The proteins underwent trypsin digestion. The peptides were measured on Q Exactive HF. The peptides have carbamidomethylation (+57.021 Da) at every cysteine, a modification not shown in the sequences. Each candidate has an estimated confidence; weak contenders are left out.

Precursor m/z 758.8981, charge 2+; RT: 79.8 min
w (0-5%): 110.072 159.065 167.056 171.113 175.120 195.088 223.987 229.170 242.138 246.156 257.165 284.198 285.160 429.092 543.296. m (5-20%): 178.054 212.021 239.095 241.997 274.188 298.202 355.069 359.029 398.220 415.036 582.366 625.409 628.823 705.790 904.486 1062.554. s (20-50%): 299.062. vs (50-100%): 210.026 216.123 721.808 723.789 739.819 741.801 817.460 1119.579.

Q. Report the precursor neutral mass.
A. In daltons, 1515.782, from (m/z − 1.00728) × 2.

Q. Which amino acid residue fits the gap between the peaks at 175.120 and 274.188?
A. Gap 99.068: valine (V), residue mass 99.068.

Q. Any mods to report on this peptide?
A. No, none.

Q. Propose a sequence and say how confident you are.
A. FIHGSATLFPGDVR
Conf.: confident

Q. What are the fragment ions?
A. 1119.58 = y(11); 1062.55 = y(10); 274.19 = y(2); 904.49 = y(8); 398.22 = b(3); 628.82 = y(12)²⁺; 257.17 = y(2)-NH3; 543.30 = y(5); 110.07 = imm H; 175.12 = y(1)

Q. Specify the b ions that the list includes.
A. b3.

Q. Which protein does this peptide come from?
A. SPX domain-containing protein (CHLRE_09g402775v5, A0A2K3DF66), residues 464 to 477.

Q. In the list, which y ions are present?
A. y1, y2, y5, y8, y10, y11 and y12.